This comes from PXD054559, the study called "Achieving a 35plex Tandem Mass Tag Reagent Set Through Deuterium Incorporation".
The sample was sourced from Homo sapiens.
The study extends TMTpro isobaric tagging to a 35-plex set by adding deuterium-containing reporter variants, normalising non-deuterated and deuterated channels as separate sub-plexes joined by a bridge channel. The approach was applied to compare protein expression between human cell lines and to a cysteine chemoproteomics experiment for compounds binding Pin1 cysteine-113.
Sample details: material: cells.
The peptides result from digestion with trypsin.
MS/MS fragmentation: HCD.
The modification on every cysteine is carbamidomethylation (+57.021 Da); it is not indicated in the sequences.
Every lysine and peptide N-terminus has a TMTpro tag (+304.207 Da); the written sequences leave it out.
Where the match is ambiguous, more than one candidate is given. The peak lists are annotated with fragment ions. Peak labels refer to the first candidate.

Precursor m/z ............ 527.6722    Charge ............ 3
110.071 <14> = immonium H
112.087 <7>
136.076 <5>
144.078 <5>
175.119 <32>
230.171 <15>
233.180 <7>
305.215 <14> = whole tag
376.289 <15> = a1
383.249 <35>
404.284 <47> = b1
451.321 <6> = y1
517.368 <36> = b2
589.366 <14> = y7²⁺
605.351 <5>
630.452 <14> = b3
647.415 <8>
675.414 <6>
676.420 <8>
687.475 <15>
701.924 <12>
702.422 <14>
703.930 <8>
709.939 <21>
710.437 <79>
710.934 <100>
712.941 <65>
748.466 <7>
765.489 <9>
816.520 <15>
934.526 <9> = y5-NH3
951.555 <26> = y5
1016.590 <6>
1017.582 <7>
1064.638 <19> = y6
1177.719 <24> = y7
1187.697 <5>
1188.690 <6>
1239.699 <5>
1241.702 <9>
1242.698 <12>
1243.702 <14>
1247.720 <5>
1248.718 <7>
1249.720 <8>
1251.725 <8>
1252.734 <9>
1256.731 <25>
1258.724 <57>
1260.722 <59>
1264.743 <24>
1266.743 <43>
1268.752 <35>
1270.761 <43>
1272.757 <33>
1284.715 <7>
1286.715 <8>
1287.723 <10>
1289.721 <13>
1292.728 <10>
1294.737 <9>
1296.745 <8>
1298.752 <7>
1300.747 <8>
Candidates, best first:
1. VLLHLVEK + a sodium ion in place of a proton (+21.982 Da) (site open) (good)
Organism: Homo sapiens
Measured neutral mass: 1579.995 Da